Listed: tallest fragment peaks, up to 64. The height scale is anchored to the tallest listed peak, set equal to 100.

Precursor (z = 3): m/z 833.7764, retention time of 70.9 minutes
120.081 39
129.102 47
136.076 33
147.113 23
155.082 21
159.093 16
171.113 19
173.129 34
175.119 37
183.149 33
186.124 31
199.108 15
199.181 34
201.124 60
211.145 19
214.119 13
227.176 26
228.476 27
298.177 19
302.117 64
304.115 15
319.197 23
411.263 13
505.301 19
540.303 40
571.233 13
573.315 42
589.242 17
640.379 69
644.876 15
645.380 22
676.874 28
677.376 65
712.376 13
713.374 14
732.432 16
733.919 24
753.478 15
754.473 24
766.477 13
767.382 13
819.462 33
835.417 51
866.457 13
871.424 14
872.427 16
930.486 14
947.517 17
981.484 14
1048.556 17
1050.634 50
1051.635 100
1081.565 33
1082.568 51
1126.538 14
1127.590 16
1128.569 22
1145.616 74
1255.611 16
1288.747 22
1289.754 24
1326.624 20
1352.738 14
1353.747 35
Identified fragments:
| m/z | ion |
|---|---|
| 129.102 | y1-H2O |
| 147.113 | y1 |
| 199.181 | a2 |
| 201.124 | y2-NH3 |
| 227.176 | b2 |
| 298.177 | int PIS |
| 319.197 | y3 |
| 505.301 | y5 |
| 540.303 | int PISLE |
| 573.315 | y11++ |
| 732.432 | y7 |
| 766.477 | b7 |
| 819.462 | y8 |
| 930.486 | y9-NH3 |
| 947.517 | y9 |
| 1048.556 | y10 |
| 1127.590 | y11-H2O |
| 1145.616 | y11 |
ID: ILPISLEPSSSTEPTQSNLSVTAK
ID confidence: fairly high
Could also be: none in contention
PTMs: none
Calculated monoisotopic mass: 2498.3116 Da
Share of listed intensity explained: 30%
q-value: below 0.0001
Protein match: Probable RNA-binding protein 18 (RBM18, Q96H35)
Species: Homo sapiens
Stretches of unproven order: P3-E7, P8-E13, N18-L19, S20-V21, T22-A23
Likely interfering peptide: TVIPGM[Oxidation]PTVIPPGLTR/2 at m/z 832.97, with y1 175.119, b4 411.263, y6 640.379, b7 712.376, y10 1050.634

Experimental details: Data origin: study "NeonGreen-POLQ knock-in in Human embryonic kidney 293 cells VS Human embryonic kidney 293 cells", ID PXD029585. This one is from Homo sapiens. Nuclear extracts (5 mg) immunoprecipitated with mNeonGreen-Trap magnetic agarose beads, on-bead trypsin/LysC digestion, C18 StageTip desalting; label-free nanoLC-MS/MS on Orbitrap Exploris 480. The digest was prepared with trypsin. The spectra come from Orbitrap Exploris 480, and fragmentation was by HCD.